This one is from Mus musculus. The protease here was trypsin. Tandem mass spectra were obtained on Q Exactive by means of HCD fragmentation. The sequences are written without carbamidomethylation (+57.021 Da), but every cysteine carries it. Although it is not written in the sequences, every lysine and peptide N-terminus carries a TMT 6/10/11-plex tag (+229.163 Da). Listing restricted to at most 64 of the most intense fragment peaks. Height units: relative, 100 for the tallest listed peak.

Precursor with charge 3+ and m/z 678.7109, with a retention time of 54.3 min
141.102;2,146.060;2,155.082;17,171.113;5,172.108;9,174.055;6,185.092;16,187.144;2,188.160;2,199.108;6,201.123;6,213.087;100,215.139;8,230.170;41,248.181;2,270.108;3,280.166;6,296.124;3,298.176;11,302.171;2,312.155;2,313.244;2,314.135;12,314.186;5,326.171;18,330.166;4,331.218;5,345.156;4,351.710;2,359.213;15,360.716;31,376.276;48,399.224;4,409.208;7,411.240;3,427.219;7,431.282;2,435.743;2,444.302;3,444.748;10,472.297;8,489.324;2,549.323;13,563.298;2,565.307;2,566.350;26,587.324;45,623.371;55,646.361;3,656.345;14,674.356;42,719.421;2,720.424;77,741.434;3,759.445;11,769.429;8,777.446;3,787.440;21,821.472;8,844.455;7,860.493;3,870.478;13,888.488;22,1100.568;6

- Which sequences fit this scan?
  {"ELDSITPDITPGW(+3.99)K": 0.90}

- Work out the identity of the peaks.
  int(PG): 155.08
int(TP-28): 171.11
int(PD-28): 185.09
int(IT-28): 187.14
int(TP): 199.11
int(SI): 201.12
int(PD): 213.09
int(IT): 215.14
cleaved tag: 230.17
int(TPD-18): 296.12
int(SIT): 302.17
int(DIT-18): 312.16
int(TPD): 314.14
int(PDI): 326.17
int(DIT): 330.17
a(1): 331.22
int(PGW(+3.99)): 345.16
b(1): 359.21
y(4)(2+): 360.72
y(1): 376.28
int(SITP): 399.22
y(5)(2+): 411.24
int(ITPD): 427.22
a(2): 444.30
b(2): 472.30
y(2)-17: 549.32
y(8)-17(2+): 565.31
y(2): 566.35
b(3): 587.32
y(3): 623.37
a(4): 646.36
b(4)-18: 656.35
b(4): 674.36
y(4): 720.42
a(5): 759.45
b(5)-18: 769.43
b(5): 787.44
y(5): 821.47
a(6): 860.49
b(6)-18: 870.48
b(6): 888.49
b(8): 1100.57

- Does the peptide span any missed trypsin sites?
  No, none.